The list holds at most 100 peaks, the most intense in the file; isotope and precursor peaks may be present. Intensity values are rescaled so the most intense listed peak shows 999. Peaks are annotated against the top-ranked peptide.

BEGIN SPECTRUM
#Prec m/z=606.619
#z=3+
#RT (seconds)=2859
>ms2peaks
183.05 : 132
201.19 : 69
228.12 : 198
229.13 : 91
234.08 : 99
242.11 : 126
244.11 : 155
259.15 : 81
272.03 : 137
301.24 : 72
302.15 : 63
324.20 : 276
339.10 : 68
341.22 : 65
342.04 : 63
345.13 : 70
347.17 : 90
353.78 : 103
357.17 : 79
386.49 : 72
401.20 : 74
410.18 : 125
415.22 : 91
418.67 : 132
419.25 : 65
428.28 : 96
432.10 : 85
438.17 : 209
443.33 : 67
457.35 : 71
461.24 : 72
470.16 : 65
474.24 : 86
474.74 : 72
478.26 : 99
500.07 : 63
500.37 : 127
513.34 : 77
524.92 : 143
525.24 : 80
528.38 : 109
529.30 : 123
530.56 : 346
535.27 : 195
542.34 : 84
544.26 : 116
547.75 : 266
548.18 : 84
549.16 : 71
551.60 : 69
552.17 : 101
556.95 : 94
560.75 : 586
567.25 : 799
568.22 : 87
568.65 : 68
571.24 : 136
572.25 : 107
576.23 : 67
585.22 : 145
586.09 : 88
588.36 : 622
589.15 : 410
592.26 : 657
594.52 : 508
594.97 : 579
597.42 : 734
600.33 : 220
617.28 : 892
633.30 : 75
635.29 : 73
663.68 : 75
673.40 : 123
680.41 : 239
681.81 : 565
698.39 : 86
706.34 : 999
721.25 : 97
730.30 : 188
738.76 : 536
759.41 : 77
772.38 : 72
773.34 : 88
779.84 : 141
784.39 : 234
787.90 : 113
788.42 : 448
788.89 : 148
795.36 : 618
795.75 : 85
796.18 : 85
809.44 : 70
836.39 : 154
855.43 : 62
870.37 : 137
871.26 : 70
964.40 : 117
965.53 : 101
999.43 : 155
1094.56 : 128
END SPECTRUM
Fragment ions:
234.08: y2
478.26: y4
535.27: y5
592.26: y6
706.34: y7
353.78: y7^2
964.40: y9
560.75: y10^2
617.28: y11^2
681.81: y12^2
738.76: y13^2
795.36: y14^2
530.56: y14^3
585.22: b5
698.39: b6
556.95: b9^2
461.24: y4-NH3
324.20: b3-H2O
438.17: b4-H2O
567.25: b5-H2O
680.41: b6-H2O
201.19: a2
568.22: b5-H2O M+1
Possible peptides:
  EVLNELREENGGDESK, probability 99%
Modifications: none | Monoisotopic mass: 1816.8439 Da | Cleavages seen: 11 of 15 | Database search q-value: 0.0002 | From protein: Nucleolar protein 56 (AB1Y20_023703, A0AB34JFG4) | Protein positions: 429-444 | Precursor neutral mass: 1816.835 Da | Order not shown by the fragments: E1-V2, D13-E14, S15-K16

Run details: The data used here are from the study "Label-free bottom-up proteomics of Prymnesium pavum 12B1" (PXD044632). Species of origin: Prymnesium parvum. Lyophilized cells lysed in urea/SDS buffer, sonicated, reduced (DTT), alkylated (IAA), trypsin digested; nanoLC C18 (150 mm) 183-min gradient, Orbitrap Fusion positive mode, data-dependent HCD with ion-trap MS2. Protease used: trypsin. Mass spectrometer: Orbitrap Fusion. Fragmentation method: CID. MS2 resolution: low (0.5 m/z tolerance).